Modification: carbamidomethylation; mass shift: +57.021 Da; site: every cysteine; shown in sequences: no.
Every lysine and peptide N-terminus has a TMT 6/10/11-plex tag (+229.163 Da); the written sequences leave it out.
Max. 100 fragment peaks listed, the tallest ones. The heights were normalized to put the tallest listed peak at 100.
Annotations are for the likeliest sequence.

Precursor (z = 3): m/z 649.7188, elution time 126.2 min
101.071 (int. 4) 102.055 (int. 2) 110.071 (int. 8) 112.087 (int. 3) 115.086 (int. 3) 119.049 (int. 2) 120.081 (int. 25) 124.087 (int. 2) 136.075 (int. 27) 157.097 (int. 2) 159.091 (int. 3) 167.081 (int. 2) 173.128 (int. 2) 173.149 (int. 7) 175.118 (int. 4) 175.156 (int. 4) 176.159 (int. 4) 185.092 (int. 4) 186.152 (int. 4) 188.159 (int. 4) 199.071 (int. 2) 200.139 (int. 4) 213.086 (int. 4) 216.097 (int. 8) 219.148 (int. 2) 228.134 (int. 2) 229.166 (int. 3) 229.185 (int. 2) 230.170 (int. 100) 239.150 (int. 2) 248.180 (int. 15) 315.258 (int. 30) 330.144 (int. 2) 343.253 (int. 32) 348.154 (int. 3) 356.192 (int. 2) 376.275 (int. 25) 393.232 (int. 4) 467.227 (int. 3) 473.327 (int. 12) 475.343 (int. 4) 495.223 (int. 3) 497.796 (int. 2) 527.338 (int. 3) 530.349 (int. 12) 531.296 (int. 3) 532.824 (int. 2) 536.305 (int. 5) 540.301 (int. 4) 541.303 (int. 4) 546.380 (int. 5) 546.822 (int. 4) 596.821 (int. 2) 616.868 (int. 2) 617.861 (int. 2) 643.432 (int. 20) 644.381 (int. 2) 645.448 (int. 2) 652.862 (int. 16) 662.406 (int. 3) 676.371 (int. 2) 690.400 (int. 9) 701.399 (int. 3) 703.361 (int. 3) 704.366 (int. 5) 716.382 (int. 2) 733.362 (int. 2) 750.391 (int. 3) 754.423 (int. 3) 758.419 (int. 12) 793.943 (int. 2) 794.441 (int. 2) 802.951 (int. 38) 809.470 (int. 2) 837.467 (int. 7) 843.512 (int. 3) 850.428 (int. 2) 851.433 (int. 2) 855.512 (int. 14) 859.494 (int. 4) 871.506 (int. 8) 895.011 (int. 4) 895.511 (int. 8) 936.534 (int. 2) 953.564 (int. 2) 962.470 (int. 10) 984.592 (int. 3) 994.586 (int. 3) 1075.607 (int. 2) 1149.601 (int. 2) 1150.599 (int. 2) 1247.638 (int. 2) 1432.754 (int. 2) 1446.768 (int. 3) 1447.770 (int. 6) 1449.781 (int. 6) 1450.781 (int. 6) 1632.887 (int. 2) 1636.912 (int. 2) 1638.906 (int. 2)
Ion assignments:
376.28 y1
473.33 y2
530.35 y3
643.43 y4
855.51 y6
754.42 y11++
802.95 y12++
343.25 b1
527.34 b3
690.40 b4
837.47 b5
936.53 b6
546.82 b7++
652.86 b9++
994.59 y7-NH3
497.80 y7-NH3++
793.94 y12-H2O++
794.44 y12-NH3++
1075.61 b7-NH3
315.26 a1
662.41 a4
809.47 a5
157.10 internal PS-CO
167.08 internal PS-H2O
185.09 internal PS
213.09 internal PD
330.14 internal PSY-H2O
348.15 internal PSY
495.22 internal PSYF
750.39 internal PSYFVR
112.09 Imm-R-NH3
120.08 Imm-F
136.08 Imm-Y
230.17 whole tag
Potential peptides:
- LPSYFVRPDLGPK (confident, 99%)
Modifications: only the fixed ones | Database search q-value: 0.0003 | Protein's organism: Mus musculus | Residues the ladder does not order: P8-D9

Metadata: In terms of species, the sample is from Mus musculus. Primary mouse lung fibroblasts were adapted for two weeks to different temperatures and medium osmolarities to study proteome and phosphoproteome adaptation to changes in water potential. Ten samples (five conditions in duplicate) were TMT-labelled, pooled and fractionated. Experimental condition: material: primary lung fibroblasts; tmt channels: control, hypoosmotic, hyperosmotic, low temperature, high temperature (duplicates) mixed in one run. The proteins underwent trypsin digestion. Spectra were recorded on Q Exactive using HCD fragmentation.